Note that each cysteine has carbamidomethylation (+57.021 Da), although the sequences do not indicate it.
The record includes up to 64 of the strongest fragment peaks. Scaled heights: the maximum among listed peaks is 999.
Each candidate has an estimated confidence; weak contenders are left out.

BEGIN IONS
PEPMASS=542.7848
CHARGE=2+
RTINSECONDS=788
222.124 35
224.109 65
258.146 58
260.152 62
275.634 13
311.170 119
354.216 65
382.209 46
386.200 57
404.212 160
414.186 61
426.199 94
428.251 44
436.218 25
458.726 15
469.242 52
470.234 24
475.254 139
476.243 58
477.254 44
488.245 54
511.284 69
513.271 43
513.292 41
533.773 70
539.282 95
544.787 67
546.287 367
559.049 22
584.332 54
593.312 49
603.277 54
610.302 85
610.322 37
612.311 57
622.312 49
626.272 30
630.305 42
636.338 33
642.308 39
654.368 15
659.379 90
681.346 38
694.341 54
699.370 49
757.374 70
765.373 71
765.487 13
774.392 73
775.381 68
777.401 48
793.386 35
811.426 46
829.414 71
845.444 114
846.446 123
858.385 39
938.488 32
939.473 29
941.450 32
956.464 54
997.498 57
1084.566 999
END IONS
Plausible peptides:
1. (pyro)-QKADLAAEQK: 99%
Modifications: cyclisation to pyroglutamate on the N-terminus | Molecular formula: C46H77N13O17 | Monoisotopic mass: 1083.5560 Da | Share of listed intensity explained: 60% | Bond coverage: 6 of 9 | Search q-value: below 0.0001 | Observed mass: 1083.555 Da | Residues whose order the peaks leave open: Q1-K2, E8-K10
Assigned peaks: 404.212: y3, 475.254: y4, 546.287: y5, 659.379: y6, 774.392: y7, 845.444: y8, 311.170: b3, 426.199: b4, 539.282: b5, 610.322: b6, 681.346: b7, 258.146: y2-NH3, 386.200: y3-H2O, 757.374: y7-NH3, 222.124: b2-H2O, 793.386: b8-NH3, 511.284: a5, 533.773: prec-H2O(2+), 1084.566: prec, 428.251: KADL internal, 846.446: y8 M+1

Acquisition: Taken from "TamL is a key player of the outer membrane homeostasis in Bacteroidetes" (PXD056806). Taxon: Flavobacterium johnsoniae. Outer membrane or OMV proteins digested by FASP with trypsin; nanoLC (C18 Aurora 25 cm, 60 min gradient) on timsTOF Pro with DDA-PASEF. Proteolysis: trypsin. These spectra were measured on timsTOF Pro.